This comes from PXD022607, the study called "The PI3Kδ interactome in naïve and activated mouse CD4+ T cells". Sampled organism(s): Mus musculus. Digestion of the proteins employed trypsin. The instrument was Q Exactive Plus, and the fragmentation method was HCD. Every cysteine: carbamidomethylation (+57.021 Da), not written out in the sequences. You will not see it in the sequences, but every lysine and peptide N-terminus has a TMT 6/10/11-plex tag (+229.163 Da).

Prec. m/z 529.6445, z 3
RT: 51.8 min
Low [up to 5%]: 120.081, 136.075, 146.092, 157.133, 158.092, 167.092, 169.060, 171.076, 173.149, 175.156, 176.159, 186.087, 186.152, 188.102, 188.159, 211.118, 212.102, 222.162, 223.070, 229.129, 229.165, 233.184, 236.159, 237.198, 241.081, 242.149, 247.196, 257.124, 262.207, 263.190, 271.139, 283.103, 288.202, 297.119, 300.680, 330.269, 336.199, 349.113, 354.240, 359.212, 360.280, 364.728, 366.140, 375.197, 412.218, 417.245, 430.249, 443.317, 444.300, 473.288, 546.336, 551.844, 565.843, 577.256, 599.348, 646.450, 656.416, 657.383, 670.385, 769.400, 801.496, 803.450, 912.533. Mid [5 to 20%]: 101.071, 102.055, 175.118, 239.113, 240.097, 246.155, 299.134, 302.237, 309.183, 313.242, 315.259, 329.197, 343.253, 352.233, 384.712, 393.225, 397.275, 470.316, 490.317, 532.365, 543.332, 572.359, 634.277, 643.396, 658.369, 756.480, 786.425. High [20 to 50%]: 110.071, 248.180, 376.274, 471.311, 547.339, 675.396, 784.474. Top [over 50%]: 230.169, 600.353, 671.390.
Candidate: LQEAIQQGNK
Confidence in the match: 99%
Modifications: only the fixed ones; Chemical formula: C63[13C]8H121N17[15N]2O21; Monoisotopic mass: 1585.9194 Da; Error: -4.8 ppm; Measured neutral mass: 1585.912 Da; Order not shown by the fragments: none
Peaks accounted for: 101.071 (Q immonium); 102.055 (E immonium); 158.092 (int. QG-CO); 186.087 (int. QG); 229.129 (int. QQ-CO); 230.169 (tag ion); 242.149 (int. IQ); 257.124 (int. QQ); 315.259 (a1); 343.253 (b1); 376.274 (y1); 443.317 (a2); 471.311 (b2); 473.288 (y2-NH3); 490.317 (y2); 547.339 (y3); 572.359 (a3); 600.353 (b3); 643.396 (a4); 657.383 (y4-H2O); 658.369 (y4-NH3); 671.390 (b4); 675.396 (y4); 756.480 (a5); 784.474 (b5); 786.425 (y5-NH3); 803.450 (y5); 912.533 (b6)